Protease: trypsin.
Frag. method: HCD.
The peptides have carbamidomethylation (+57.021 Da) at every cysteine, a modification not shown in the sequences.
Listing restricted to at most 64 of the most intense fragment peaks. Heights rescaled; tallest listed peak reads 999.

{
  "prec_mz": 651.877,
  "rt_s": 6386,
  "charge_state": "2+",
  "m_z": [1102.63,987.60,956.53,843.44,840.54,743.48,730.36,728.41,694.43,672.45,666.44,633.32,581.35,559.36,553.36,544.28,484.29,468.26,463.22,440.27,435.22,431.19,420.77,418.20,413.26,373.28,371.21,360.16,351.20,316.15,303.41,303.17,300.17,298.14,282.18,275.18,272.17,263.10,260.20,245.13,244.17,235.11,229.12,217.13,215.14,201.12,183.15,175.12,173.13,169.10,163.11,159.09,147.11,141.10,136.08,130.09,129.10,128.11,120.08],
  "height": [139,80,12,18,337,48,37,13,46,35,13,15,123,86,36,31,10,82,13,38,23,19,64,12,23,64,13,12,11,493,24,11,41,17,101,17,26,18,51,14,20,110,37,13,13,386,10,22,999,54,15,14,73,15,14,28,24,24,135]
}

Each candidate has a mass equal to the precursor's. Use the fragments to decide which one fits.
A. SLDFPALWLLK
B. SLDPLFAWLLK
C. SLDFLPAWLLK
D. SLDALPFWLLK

The answer is SLDFPALWLLK, option A. Series b and y, matched ions: 13 for A, 8 for B, 11 for C and 8 for D.

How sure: 0.99
Peak identities: 120.08 [F immonium] | 129.10 [y1-H2O] | 130.09 [y1-NH3] | 141.10 [PA-CO internal] | 147.11 [y1] | 159.09 [W immonium] | 169.10 [PA internal] | 173.13 [a2] | 201.12 [b2] | 217.13 [FP-CO internal] | 229.12 [LD internal] | 235.11 [DF-CO internal] | 245.13 [FP internal] | 260.20 [y2] | 263.10 [DF internal] | 272.17 [LW-CO internal] | 282.18 [PAL internal] | 298.14 [b3-H2O] | 300.17 [LW internal] | 316.15 [b3] | 360.16 [DFP internal] | 371.21 [ALW internal] | 373.28 [y3] | 413.26 [LWL internal] | 420.77 [y7++] | 431.19 [DFPA internal] | 435.22 [a4] | 463.22 [b4] | 468.26 [PALW internal] | 484.29 [ALWL internal] | 559.36 [y4] | 581.35 [PALWL internal] | 672.45 [y5] | 694.43 [PALWLL internal] | 743.48 [y6] | 840.54 [y7] | 987.60 [y8] | 1102.63 [y9]